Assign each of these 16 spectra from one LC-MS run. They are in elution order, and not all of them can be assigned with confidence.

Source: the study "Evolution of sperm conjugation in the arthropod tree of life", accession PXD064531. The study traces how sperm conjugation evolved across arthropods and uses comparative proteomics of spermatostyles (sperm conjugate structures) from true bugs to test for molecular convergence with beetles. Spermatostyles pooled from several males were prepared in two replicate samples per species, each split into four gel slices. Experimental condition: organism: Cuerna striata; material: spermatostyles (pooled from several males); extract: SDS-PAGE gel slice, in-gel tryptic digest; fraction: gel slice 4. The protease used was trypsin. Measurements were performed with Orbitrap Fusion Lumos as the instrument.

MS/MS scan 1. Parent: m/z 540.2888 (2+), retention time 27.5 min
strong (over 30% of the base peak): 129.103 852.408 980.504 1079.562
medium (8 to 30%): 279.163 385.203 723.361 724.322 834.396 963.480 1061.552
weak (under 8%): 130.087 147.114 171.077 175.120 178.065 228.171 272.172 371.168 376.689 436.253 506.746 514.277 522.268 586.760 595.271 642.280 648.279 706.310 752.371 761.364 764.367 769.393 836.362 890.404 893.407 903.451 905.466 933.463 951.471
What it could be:
- VKEASEGPLK, carrying a sodium ion in place of a proton (+21.982 Da) at an undetermined site (confidence 40%)
- another sequence or form (confidence 60%)
Annotation: 129.10 y1-H2O+, 130.09 y1-NH3+, 147.11 y1+, 228.17 b2+, 706.31 b7-NH3+, 723.36 y7+, 834.40 y8-H2O+, 852.41 y8+, 905.47 a9+, 933.46 b9+, 963.48 y9-NH3+, 980.50 y9+

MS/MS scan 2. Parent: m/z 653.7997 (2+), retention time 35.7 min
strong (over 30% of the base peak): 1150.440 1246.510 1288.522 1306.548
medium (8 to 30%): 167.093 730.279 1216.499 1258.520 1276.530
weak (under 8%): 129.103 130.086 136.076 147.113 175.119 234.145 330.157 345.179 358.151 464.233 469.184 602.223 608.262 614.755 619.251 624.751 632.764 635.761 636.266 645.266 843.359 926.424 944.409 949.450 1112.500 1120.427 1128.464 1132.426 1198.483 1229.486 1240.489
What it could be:
- [Carbamidomethyl]-HYEDQLTESK (confidence 45%)
- H[Carbamidomethyl]YEDQLTESK (confidence 45%)
The fragments leave the site open.
Protein match: Cytosol aminopeptidase domain-containing protein (g.27273, A0A1B6GLC1)
Location: 78-87
Annotation (best match): 129.10 y1-H2O+, 130.09 y1-NH3+, 136.08 imm(Y), 147.11 y1+, 167.09 a1+, 234.15 y2+, 330.16 a2+, 345.18 y3-H2O+, 358.15 b2+, 464.23 y4+, 469.18 b3-H2O+, 602.22 b4+, 730.28 b5+, 843.36 b6+, 944.41 b7+, 949.45 y8+, 1112.50 y9+

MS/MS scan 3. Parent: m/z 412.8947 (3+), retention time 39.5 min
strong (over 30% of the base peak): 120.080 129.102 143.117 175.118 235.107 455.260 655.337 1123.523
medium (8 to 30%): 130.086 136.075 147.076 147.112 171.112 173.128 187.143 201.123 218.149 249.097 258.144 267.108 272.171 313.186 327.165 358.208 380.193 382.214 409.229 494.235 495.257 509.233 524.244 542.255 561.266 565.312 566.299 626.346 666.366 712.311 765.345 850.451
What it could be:
- ATTISPTGVHPR (confidence 90%)
Error: +0.0 ppm
Share of listed intensity explained: 12%
Protein match: MICOS complex subunit MIC13 (g.11060, A0A1B6GB62)
Location: 49-60
Annotation: 175.12 y1+, 272.17 y2+, 382.21 y7++, 409.23 y3+, 666.37 y6+, 850.45 y8+

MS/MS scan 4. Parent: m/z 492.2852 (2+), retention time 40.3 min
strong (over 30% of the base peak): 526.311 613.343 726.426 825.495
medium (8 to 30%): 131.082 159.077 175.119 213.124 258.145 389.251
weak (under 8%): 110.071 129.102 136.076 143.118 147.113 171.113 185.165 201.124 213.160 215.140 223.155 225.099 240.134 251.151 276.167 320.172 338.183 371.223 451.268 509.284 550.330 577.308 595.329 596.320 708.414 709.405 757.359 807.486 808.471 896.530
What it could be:
- SAVLSHITR (confidence 99%)
Error: -0.1 ppm
Share of listed intensity explained: 93%
Protein match: Uncharacterized protein (g.25157, A0A1B6EMT4)
Location: 50-58
Annotation: 110.07 imm(H), 131.08 a2+, 143.12 int. AV-CO, 159.08 b2+, 171.11 int. AV, 175.12 y1+, 185.17 int. VL-CO, 201.12 int. LS, 213.16 int. VL, 215.14 int. IT, 223.16 int. HI-CO, 225.10 int. SH, 240.13 b3-H2O+, 251.15 int. HI, 258.15 b3+, 276.17 y2+, 320.17 int. LSH-H2O, 338.18 int. LSH, 389.25 y3+, 451.27 int. LSHI, 509.28 y4-NH3+, 526.31 y4+, 577.31 b6-H2O+, 596.32 y5-NH3+, 613.34 y5+, 709.41 y6-NH3+, 726.43 y6+, 807.49 y7-H2O+, 808.47 y7-NH3+, 825.50 y7+, 896.53 y8+

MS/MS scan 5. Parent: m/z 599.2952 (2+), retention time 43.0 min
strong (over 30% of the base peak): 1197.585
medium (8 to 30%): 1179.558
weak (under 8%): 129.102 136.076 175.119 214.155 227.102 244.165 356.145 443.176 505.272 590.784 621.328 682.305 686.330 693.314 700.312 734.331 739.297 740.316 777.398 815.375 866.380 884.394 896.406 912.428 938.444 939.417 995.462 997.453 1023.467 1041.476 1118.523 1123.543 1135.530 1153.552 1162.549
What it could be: no peptide assigned

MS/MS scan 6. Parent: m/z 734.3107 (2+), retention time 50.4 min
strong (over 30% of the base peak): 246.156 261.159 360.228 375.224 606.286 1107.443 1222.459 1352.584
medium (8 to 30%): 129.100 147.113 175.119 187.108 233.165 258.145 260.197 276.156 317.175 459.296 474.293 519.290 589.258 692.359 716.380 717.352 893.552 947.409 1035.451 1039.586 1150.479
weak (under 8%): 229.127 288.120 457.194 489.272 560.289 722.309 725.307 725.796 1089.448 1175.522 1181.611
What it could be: unknown

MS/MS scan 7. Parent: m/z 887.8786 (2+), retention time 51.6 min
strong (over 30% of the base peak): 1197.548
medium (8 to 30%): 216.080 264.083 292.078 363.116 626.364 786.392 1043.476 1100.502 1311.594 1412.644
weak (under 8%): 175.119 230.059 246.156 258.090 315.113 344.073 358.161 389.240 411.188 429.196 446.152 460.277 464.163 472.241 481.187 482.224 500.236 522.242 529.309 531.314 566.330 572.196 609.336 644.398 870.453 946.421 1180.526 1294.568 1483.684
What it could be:
- C[Carbamidomethyl]MATNPGPC[Carbamidomethyl]C[Carbamidomethyl]PPSVAR (confidence 99%)
Error: +0.4 ppm
Share of listed intensity explained: 82%
Annotation: 175.12 y1+, 246.16 y2+, 258.09 int. PC[Carbamidomethyl], 264.08 a2+, 292.08 b2+, 315.11 int. GPC[Carbamidomethyl], 363.12 b3+, 446.15 b4-H2O+, 464.16 b4+, 522.24 y9++, 529.31 y5+, 572.20 int. PGPC[Carbamidomethyl]C[Carbamidomethyl], 609.34 y6-NH3+, 626.36 y6+, 786.39 y7+, 946.42 y8+, 1043.48 y9+, 1100.50 y10+, 1180.53 y11-NH3+, 1197.55 y11+, 1294.57 y12-NH3+, 1311.59 y12+, 1412.64 y13+, 1483.68 y14+

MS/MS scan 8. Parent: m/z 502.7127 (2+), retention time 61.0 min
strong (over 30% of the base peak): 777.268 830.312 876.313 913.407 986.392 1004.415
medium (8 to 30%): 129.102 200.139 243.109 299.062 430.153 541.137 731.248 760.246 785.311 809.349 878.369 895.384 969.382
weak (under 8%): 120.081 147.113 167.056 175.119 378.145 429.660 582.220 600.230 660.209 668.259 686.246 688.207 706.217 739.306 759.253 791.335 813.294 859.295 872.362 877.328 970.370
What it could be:
- NLC[Carbamidomethyl]DFAVK + a calcium ion in place of two protons (+37.947 Da) (site open) (confidence 40%)
- another sequence or form (confidence 60%)
Annotation: 120.08 imm(F), 129.10 y1-H2O+, 147.11 y1+, 200.14 a2+, 541.14 b4+, 600.23 y5-NH3+, 660.21 a5+, 688.21 b5+, 731.25 a6+, 759.25 b6+, 872.36 y7-H2O+, 1004.42 p+

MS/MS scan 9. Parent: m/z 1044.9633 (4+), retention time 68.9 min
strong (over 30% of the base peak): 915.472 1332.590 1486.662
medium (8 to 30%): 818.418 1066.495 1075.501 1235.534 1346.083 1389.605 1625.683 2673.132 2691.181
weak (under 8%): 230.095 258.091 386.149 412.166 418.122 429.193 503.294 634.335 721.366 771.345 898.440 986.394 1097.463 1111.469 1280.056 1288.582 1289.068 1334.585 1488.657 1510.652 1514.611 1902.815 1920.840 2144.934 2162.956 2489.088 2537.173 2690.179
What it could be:
- N[Deamidated]GLQDHC[Carbamidomethyl]ERPEC[Carbamidomethyl]KPPTPQC[Carbamidomethyl]LASNPGPC[Carbamidomethyl]C[Carbamidomethyl]PPSMGLTGR (confidence 80%)
- another sequence or form (confidence 20%)
Annotation: 230.10 int. PC[Carbamidomethyl]-CO, 258.09 int. PC[Carbamidomethyl], 386.15 int. PQC[Carbamidomethyl], 412.17 int. PGPC[Carbamidomethyl], 418.12 int. PC[Carbamidomethyl]C[Carbamidomethyl], 503.29 y5+, 634.34 y6+, 721.37 y7+, 818.42 y8+, 898.44 y9-NH3+, 915.47 y9+, 1075.50 y10+, 1111.47 b9+, 1235.53 y11+, 1280.06 b22-H2O++, 1289.07 b22++, 1332.59 y12+, 1346.08 b23++, 1389.61 y13+, 1486.66 y14+, 1625.68 b13+, 1902.82 b16-H2O+, 1920.84 b16+, 2691.18 b23+

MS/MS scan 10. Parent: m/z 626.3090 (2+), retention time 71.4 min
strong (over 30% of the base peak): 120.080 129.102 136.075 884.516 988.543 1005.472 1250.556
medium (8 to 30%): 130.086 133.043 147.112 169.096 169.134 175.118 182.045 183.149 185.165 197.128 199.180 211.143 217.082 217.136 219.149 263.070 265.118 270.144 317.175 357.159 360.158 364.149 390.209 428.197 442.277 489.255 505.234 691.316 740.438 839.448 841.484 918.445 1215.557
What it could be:
- DM[Oxidation]FTAQVPLGR selected as M+1 (confidence 90%)
Share of listed intensity explained: 21%
Protein match: (3R)-3-hydroxyacyl-CoA dehydrogenase (g.15040, A0A1B6GC77)
Location: 200-210
Annotation: 120.08 imm(F), 175.12 y1+, 263.07 b2+, 442.28 y4+, 740.44 y7+, 841.48 y8+, 988.54 y9+

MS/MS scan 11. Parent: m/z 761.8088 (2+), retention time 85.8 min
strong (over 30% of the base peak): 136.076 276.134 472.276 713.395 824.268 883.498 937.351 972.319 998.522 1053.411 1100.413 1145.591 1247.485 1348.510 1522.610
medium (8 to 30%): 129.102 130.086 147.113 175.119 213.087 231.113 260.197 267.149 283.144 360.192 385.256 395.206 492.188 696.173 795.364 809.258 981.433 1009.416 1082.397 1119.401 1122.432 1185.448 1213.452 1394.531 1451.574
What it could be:
- AGFFYLGC[Carbamidomethyl]DC[Carbamidomethyl]YK with a sodium ion in place of a proton (+21.982 Da); the site is not settled (confidence 90%)
Protein match: Uncharacterized protein (g.18630, A0A1B6FTU5)
Location: 124-135
Annotation: 129.10 y1-H2O+, 130.09 y1-NH3+, 136.08 imm(Y), 147.11 y1+, 276.13 b3+, 824.27 y6+, 937.35 y7+, 1053.41 b9+, 1082.40 y8-H2O+, 1100.41 y8+, 1185.45 a10+, 1213.45 b10+, 1247.49 y9+, 1451.57 y11+, 1522.61 p+

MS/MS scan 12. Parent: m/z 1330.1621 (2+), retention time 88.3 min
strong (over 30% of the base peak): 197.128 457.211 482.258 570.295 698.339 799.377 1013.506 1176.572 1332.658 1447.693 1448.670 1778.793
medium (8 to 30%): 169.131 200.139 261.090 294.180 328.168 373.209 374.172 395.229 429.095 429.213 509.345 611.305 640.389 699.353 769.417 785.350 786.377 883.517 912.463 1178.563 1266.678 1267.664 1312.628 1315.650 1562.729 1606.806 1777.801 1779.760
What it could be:
- LAKPVMELSENN[Deamidated]GVYTLTSESTFK (confidence 90%)
Error: -0.1 ppm
Share of listed intensity explained: 70%
Protein match: Fatty acid-binding protein, muscle (g.19234, A0A1B6FBH7)
Location: 70-93
Annotation: 197.13 int. PV, 200.14 int. AK, 261.09 int. ME, 294.18 y2+, 328.17 int. PVM, 374.17 int. MEL, 395.23 y3+, 457.21 int. PVME, 482.26 y4+, 509.35 b5+, 570.30 int. PVMEL, 611.31 y5+, 640.39 b6+, 698.34 y6+, 769.42 b7+, 799.38 y7+, 912.46 y8+, 1013.51 y9+, 1176.57 y10+, 1315.65 y12-NH3+, 1332.66 y12+, 1447.69 y13+, 1777.80 y16+

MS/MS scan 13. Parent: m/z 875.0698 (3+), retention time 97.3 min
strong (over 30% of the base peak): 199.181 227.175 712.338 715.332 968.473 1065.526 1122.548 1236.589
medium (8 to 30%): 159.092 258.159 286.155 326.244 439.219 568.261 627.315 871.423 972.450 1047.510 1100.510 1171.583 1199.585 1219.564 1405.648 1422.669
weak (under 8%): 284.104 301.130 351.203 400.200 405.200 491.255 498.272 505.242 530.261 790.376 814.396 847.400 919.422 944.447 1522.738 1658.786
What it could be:
- RPSANADPYQVC[Carbamidomethyl]N[Deamidated]AIVC[Carbamidomethyl]SVC[Carbamidomethyl]LLD (confidence 80%)
- another sequence or form (confidence 20%)
Annotation: 405.20 b8++, 712.34 b7+, 972.45 b9+, 1100.51 b10+, 1171.58 a11+, 1199.59 b11+, 1236.59 b22-H2O++, 1658.79 b15+

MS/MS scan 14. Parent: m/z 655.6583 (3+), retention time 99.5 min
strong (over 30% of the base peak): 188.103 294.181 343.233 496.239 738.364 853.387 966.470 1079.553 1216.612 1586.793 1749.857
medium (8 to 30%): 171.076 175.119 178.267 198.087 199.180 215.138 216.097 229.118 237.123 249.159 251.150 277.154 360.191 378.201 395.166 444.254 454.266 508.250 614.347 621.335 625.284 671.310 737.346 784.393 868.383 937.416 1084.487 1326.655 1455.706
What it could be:
- NTYLEQHILDLESDFK (confidence 99%)
Error: +0.2 ppm
Share of listed intensity explained: 73%
Protein match: Uncharacterized protein (g.28730, A0A1B6GV49)
Location: 9-24
Annotation: 188.10 a2+, 198.09 b2-H2O+, 216.10 b2+, 229.12 int. LD, 251.15 int. HI, 277.15 y2-NH3+, 294.18 y2+, 360.19 int. TYL-H2O, 378.20 int. TYL, 395.17 int. EQH, 496.24 y4+, 508.25 int. LEQH, 625.28 y5+, 738.36 y6+, 853.39 y7+, 868.38 b7-H2O+, 966.47 y8+, 1079.55 y9+, 1216.61 y10+, 1326.66 y11-H2O+, 1455.71 y12-H2O+, 1586.79 y13+, 1749.86 y14+

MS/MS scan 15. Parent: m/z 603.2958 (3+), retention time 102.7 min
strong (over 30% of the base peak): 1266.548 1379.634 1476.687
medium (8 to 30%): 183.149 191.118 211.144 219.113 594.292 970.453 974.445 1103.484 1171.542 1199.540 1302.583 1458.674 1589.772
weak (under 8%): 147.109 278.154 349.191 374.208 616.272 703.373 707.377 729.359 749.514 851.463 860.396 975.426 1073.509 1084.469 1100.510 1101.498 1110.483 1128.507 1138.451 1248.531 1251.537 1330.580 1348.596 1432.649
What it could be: unknown

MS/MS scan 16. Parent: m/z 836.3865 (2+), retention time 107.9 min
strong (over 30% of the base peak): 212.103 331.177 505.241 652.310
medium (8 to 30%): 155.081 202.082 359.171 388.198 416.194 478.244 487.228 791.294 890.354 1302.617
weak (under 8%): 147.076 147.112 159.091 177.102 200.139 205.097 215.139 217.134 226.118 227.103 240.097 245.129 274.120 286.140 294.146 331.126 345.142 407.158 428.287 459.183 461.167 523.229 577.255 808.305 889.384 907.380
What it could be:
- NSEQYDAVIFPGGFGA (confidence 99%)
Error: +0.5 ppm
Share of listed intensity explained: 65%
Protein match: DJ-1/PfpI domain-containing protein (g.25156, A0A1B6FG62)
Location: 7-22
Annotation: 147.08 y2+, 155.08 int. PG, 177.10 int. GF-CO, 202.08 b2+, 205.10 int. GF, 212.10 int. PGG, 217.13 int. FP-CO, 245.13 int. FP, 286.14 int. DAV, 294.15 y3+, 331.13 b3+, 345.14 int. SEQ, 359.17 int. FPGG, 407.16 int. QYD, 416.19 int. PGGFG, 459.18 b4+, 505.24 y6+, 652.31 y7+, 808.31 b7+, 890.35 b8-NH3+, 907.38 b8+